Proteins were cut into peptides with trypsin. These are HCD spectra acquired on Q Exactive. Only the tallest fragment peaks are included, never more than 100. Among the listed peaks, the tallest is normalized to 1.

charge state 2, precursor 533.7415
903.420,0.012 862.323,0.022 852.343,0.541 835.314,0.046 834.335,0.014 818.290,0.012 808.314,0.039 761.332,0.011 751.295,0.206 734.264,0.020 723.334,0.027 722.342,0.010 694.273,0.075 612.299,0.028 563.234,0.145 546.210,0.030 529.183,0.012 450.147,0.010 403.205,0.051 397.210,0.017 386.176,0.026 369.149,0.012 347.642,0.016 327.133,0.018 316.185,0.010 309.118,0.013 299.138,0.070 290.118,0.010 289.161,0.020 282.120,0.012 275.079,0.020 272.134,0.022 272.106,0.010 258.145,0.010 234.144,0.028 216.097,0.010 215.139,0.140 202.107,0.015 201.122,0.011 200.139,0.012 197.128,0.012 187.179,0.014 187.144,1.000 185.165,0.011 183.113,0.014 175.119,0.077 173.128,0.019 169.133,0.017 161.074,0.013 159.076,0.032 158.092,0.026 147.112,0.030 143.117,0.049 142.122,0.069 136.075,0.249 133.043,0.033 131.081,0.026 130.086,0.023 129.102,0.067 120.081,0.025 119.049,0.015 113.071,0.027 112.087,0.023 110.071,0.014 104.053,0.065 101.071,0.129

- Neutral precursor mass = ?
  Neutral mass: 1065.468 Da; formula: (m/z − 1.00728) × 2.

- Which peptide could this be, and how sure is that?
  TITGMC[Carbamidomethyl]NNR - very high

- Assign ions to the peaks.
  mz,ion
104.053,immonium M
112.087,immonium R-NH3
131.081,TG-CO internal
133.043,immonium C(cam)
158.092,y1-NH3
159.076,TG internal
175.119,y1
187.144,a2
197.128,b2-H2O
215.139,b2
272.106,TGM-H2O internal
272.134,y2-NH3
275.079,C[Carbamidomethyl]N internal
282.120,y4^2+
289.161,y2
290.118,TGM internal
316.185,b3
347.642,y5^2+
386.176,y3-NH3
403.205,y3
450.147,TGMC[Carbamidomethyl] internal
546.210,y4-NH3
563.234,y4
694.273,y5
734.264,y6-NH3
751.295,y6
834.335,y7-H2O
835.314,y7-NH3
852.343,y7

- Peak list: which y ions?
  y1, y2, y3, y4, y5, y6 and y7.

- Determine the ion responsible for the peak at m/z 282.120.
  m/z 282.120: y4^2+, the last 4 residues (CNNR), charge 2+.

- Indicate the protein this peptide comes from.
  Myeloperoxidase (MPO, P05164, Homo sapiens), residues 175 to 183.